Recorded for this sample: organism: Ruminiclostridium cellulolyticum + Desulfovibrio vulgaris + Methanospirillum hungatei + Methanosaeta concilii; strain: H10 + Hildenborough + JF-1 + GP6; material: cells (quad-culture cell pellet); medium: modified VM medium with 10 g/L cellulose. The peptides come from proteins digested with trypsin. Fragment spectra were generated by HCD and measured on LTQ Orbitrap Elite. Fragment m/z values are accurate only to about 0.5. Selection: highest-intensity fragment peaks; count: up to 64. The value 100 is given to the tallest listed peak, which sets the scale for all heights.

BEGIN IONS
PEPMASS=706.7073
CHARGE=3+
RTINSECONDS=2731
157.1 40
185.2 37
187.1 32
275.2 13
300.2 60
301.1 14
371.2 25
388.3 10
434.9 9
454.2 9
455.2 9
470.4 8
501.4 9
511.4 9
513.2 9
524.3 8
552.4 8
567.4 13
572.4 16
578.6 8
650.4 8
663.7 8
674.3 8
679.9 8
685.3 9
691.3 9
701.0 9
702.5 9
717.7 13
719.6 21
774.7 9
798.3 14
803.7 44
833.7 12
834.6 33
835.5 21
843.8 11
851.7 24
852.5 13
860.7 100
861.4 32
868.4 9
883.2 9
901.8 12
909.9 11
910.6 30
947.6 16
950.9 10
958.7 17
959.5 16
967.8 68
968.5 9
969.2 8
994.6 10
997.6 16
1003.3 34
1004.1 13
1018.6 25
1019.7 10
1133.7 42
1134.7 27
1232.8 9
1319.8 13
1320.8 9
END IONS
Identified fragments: 275.2 is y2 +KK; 388.3 is y3 +I; 501.4 is y4 +L; 572.4 is y5 +A; 719.6 is y6 +F; 834.6 is y7 +D; 947.6 is y8 +I; 1018.6 is y9 +A; 1133.7 is y10 +D; 567.4 is y10^2; 1232.8 is y11 +V; 1319.8 is y12 +S; 717.7 is y13^2 +N; 803.7 is y15^2 +GD; 860.7 is y16^2 +N; 909.9 is y17^2 +V; 967.8 is y18^2 +D; 1003.3 is y19^2 +A; 185.2 is b2 +LA; 300.2 is b3 +D; 513.2 is b5 +VN; 685.3 is b7 +GD; 702.5 is y6-NH3; 868.4 is b9-H2O; 968.5 is b10-NH3; 157.1 is a2; 835.5 is y7+i; 1019.7 is y9+i; 1134.7 is y10+i; 1320.8 is y12+i
Suggested sequence: LADVNGDNSVDAIDFALIKK, secure
Chemical formula: C93H152N24O32
Theoretical neutral mass: 2117.1004 Da
Share of listed intensity explained: 62%
Organism: Ruminiclostridium cellulolyticum
Precursor neutral mass: 2117.100 Da